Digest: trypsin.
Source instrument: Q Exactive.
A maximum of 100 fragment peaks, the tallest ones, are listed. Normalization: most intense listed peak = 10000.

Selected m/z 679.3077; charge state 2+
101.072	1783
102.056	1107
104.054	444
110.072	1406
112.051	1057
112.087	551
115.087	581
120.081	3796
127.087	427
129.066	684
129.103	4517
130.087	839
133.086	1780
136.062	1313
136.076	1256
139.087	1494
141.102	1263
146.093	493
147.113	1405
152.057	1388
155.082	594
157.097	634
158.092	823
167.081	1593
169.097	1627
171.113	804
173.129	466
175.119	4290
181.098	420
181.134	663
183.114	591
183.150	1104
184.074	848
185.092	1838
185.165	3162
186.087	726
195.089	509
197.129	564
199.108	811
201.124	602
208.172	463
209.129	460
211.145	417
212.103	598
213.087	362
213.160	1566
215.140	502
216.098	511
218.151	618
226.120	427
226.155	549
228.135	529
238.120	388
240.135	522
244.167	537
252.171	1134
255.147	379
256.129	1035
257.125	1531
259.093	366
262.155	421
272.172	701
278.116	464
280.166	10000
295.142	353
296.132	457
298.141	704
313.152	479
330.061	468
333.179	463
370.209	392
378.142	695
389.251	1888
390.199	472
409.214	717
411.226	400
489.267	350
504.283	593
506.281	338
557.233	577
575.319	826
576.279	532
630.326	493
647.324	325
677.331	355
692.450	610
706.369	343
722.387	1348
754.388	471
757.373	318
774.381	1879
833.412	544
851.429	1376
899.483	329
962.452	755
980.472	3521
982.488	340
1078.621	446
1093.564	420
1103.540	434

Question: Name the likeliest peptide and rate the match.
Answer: S(+79.97)PLEEFADTLR (confidence 99%)

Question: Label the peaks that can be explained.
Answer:
E immonium: 102.056
R-NH3 immonium: 112.087
F immonium: 120.081
y1-NH3+: 158.092
b2-H3PO4+: 167.081
y1+: 175.119
b3-H3PO4+: 280.166
b3+: 378.142
y3+: 389.251
b4-H3PO4+: 409.214
y4+: 504.283
y5+: 575.319
prec-H3PO4++: 630.326
y6+: 722.387
y7-H2O+: 833.412
y7+: 851.429
y8-H2O+: 962.452
y8+: 980.472
y9+: 1093.564

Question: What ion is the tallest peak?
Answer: What appears at m/z 280.166 is b3-H3PO4+, namely the first 3 residues (SPL), charge 1+ after loss of phosphoric acid.

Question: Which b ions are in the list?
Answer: b3.

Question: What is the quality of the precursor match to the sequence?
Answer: Error in ppm: +3.4 (calculated m/z 679.3054).

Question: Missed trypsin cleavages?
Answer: No.